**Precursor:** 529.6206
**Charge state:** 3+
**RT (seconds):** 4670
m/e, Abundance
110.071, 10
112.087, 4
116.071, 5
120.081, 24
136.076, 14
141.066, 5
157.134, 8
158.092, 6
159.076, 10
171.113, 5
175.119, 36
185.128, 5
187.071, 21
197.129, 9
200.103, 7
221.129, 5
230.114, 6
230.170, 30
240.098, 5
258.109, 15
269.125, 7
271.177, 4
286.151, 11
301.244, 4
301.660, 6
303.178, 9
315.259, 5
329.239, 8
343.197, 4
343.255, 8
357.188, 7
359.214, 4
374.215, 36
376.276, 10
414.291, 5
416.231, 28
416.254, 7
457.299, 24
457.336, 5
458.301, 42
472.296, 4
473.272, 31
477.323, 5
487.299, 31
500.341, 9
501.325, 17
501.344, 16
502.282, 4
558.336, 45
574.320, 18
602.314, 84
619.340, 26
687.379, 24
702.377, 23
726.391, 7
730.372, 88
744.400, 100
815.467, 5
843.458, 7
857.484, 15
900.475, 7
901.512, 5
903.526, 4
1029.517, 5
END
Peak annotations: 175.119 = y1 +R; 303.178 = y2 +Q; 374.215 = y3 +A; 487.299 = y4 +L; 558.336 = y5 +A; 687.379 = y6 +E; 744.400 = y7 +G; 857.484 = y8 +I; 416.254 = b1 +(+229.16)-W; 473.272 = b2 +G; 602.314 = b3 +E; 730.372 = b4 +Q; 843.458 = b5 +I; 900.475 = b6 +G; 1029.517 = b7 +E; 158.092 = y1-NH3; 286.151 = y2-NH3; 357.188 = y3-NH3; 726.391 = y7-H2O; 574.320 = a3; 702.377 = a4; 815.467 = a5; 157.134 = internal-AL-CO; 159.076 = internal-GE-CO; 171.113 = internal-IG; 185.128 = internal-AL; 187.071 = internal-GE; 200.103 = internal-AQ; 230.114 = internal-EQ-CO; 240.098 = internal-EQ-H2O; 258.109 = internal-EQ; 112.087 = imm. R-NH3; 230.170 = intact tag
Ranking:
* (+229.16)-WGEQIGEALAQR: very strong, 99%
Modified residues: a TMT 6/10/11-plex tag on the N-terminus
Formula: C67[13C]4H112N19[15N]O21
Mass error: -1.0 ppm
Backbone bonds with an ion: 11 of 11
Observed mass: 1585.840 Da

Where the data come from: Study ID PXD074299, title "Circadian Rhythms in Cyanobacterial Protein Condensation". Sample source (organism): Synechococcus elongatus PCC 7942 = FACHB-805. Proteolysis was carried out with trypsin. Which instrument and fragmentation? Orbitrap Fusion Lumos and HCD.